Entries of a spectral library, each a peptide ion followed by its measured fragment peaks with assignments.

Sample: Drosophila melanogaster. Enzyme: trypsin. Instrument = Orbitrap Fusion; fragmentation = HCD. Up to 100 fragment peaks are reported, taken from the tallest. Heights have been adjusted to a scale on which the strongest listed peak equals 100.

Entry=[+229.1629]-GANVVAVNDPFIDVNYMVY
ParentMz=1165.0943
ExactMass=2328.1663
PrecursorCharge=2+
|Peak m/z|relative abundance|assignment|
|:---|:---|:---|
|1069.583|100|b9|
|741.445|77|b6|
|670.409|76|b5|
|571.340|50|b4|
|840.513|41|b7|
|473.238|39|int(DPFI)|
|245.128|30|int(PF)|
|954.555|26|b8|
|227.964|26||
|217.133|22|int(PF-28)|
|120.081|21|immonium F|
|583.821|20||
|371.226|19||
|535.295|18||
|472.272|18|b3|
|329.145|15|int(VND)|
|230.170|14|tag ion|
|1313.702|13|b11|
|187.107|13|int(DV-28)|
|136.076|12|immonium Y|
|543.344|12|a4|
|203.121|11||
|250.118|11|int(NY-28)|
|278.113|10|int(NY)|
|214.118|10|int(NV)|
|110.071|10||
|492.208|9|int(DVNY)|
|812.520|9|a7|
|409.154|9|int(NYM)|
|377.182|8|int(VNY)|
|376.276|8||
|1541.807|8|b13|
|420.760|8||
|575.310|8||
|2239.625|8||
|849.413|7||
|175.119|7||
|295.111|7|int(YM)|
|2147.246|7||
|766.469|7||
|1555.307|7||
|400.182|7|int(AVND)|
|268.119|6||
|439.128|6||
|1095.536|6||
|1052.557|6|b9-17|
|716.190|6||
|2262.211|6||
|463.306|6||
|415.199|6||
|267.116|5|int(YM-28)|
|477.782|5||
|281.149|5|y2|
|510.070|5||
|360.155|5|int(DPF)|
|1803.441|5||
|646.407|5||
|368.430|5||
|213.087|5|int(DP)|
|133.159|5||
|648.349|5||
|185.092|5|int(DP-28)|
|259.298|5||
|752.595|5||
|642.413|5|a5|
|217.662|5||
|215.103|5|int(DV)|
|241.064|4||
|274.805|4||
|305.468|4||
|230.498|4||
|174.496|4||
|156.245|4||
|143.059|4||
|139.160|4||
P(correct): 99%

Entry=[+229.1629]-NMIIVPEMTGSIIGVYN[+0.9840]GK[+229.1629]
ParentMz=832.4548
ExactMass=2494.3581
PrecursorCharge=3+
|Peak m/z|relative abundance|assignment|
|:---|:---|:---|
|993.472|100||
|975.461|100||
|793.356|88||
|800.490|75|b5|
|120.081|64||
|1106.555|60||
|488.234|51||
|892.424|47||
|701.421|40|b4|
|1253.623|39||
|230.169|36|tag ion|
|433.296|33|y2|
|664.314|30||
|497.239|28||
|549.287|24||
|1088.545|23||
|711.387|23|y4|
|548.324|22|y3|
|233.165|22||
|186.087|21||
|588.337|18|b3|
|227.102|17||
|867.475|16|y6|
|299.171|15||
|544.777|13||
|949.442|13||
|227.956|12||
|864.427|11||
|261.159|11||
|376.274|11|y1|
|1026.588|11|b7|
|242.149|10||
|183.113|10||
|1078.555|9||
|1225.630|9||
|587.325|7||
|980.563|7|y7|
|662.371|7||
|446.716|7||
|397.182|7||
|136.075|7|immonium Y|
|446.239|7||
|441.180|7||
|1169.621|7||
|475.254|6|b2|
|724.434|6||
|359.213|6||
|965.478|6||
|227.967|6||
|815.352|6||
|175.119|6||
|479.229|5||
|358.143|5||
|882.959|5||
|1062.536|5||
|765.362|5||
|634.376|5||
|158.092|5||
|187.144|5||
|141.066|5||
|703.880|5||
|215.139|5||
|199.107|5||
|732.444|4||
|168.077|4||
|2239.841|4||
|389.217|4||
|1049.497|4||
|169.060|4||
|775.454|4||
|1385.711|4|b11-17|
|504.334|4||
|282.144|4||
|585.234|4||
|490.319|3||
|1134.104|3||
|723.930|3||
|377.239|3||
|228.097|3||
|201.123|3||
|388.177|3||
|176.160|3||
|497.269|3||
|882.461|3||
|459.192|3||
|331.218|3||
|225.123|3||
|327.166|3||
|530.780|3||
|259.092|3||
|344.213|3|b1|
|1095.769|3||
|957.451|3||
|414.710|3||
|992.467|2||
|317.194|2||
|1384.714|2|b11-18|
|792.353|2||
|717.369|2||
|788.406|2||
P(correct): 90%

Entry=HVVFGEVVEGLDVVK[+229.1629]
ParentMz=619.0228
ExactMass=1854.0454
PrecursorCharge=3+
|Peak m/z|relative abundance|assignment|
|:---|:---|:---|
|230.170|100|tag ion|
|227.961|79||
|475.344|70|y2|
|376.275|59|y1|
|1078.672|52||
|669.335|49|b6|
|748.442|45||
|393.233|39||
|768.404|37|b7|
|689.439|31|y4|
|489.360|28||
|1082.674|27||
|1081.679|25||
|237.134|24|b2|
|844.572|22||
|110.071|20|immonium H|
|506.319|20||
|574.412|20|y3|
|731.485|14||
|859.554|13||
|209.140|13|a2|
|861.527|13||
|318.192|12|b3-18|
|865.970|11||
|229.118|11||
|483.273|11|b4|
|590.367|10||
|175.156|10||
|365.238|10||
|188.159|9||
|1007.632|9||
|879.537|9||
|626.669|9||
|282.387|9||
|146.024|9||
|1696.177|9||
|1132.263|9||
|536.568|9||
|999.938|9||
|338.835|8||
|720.160|8||
|261.446|8||
|319.211|8||
|306.075|8||
P(correct): 99%

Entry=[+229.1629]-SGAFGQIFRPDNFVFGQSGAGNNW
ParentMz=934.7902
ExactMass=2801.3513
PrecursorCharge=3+
|Peak m/z|relative abundance|assignment|
|:---|:---|:---|
|230.169|100|tag ion|
|120.081|80|immonium F|
|159.091|73|immonium W|
|110.071|58||
|834.433|57|b13^2+ isotope|
|733.408|45||
|703.876|45|b11^2+ isotope|
|227.958|43||
|869.967|39||
|883.465|38|b14^2+|
|703.377|37|b11^2+|
|819.936|36||
|376.275|34||
|136.076|33||
|227.102|32||
|833.930|29|b13^2+|
|760.397|29|b12^2+|
|943.503|25||
|1036.041|25||
|1050.037|23||
|445.261|22|b3|
|302.114|22|y2-17|
|436.239|22||
|556.800|22||
|435.737|22||
|986.014|22||
|1353.600|20||
|890.495|19|b7|
|869.467|19||
|761.441|19||
|188.070|19||
|720.430|18||
|589.393|18||
|802.397|17||
|943.003|16||
|777.410|16|b6|
|216.098|16|int(SGA)|
|456.151|15||
|835.457|15||
|199.108|14||
|447.313|14||
|401.702|14||
|924.505|14||
|1035.542|14||
|186.087|14|int(GAG)|
|172.071|13||
|342.129|13||
|957.500|13|b15^2+ isotope|
|1079.555|12||
|1122.065|12||
|505.297|12||
|859.522|12||
|492.281|11||
|1037.562|11|b8|
|319.140|11|y2|
|287.150|11||
|390.201|10||
|2240.035|10||
|298.118|10||
|597.334|10|b9^2+|
|1157.584|10||
|994.528|10||
|648.355|10||
|158.092|10||
|957.000|10|b15^2+|
|1065.564|10||
|417.268|10|a3|
|205.097|10|y1|
|1177.638|9||
|2036.326|9||
|1097.541|9||
|756.464|9||
|654.383|9||
|854.457|9||
|285.087|9||
|327.130|9|int(PDN)|
|635.310|9||
|755.464|9||
|641.422|8||
|670.348|8||
|198.087|8|int(SGA-18)|
|112.087|8|immonium R-17|
|653.386|8||
|1071.551|8||
|2212.651|8||
|329.239|8||
|260.103|8||
|176.160|8||
|582.342|8||
|654.875|8||
|1114.704|8||
|284.104|8||
|212.066|8||
|723.365|8||
|669.847|8||
|340.185|7||
|440.182|7||
|457.691|7||
|141.102|7||
|288.136|7||
P(correct): 99%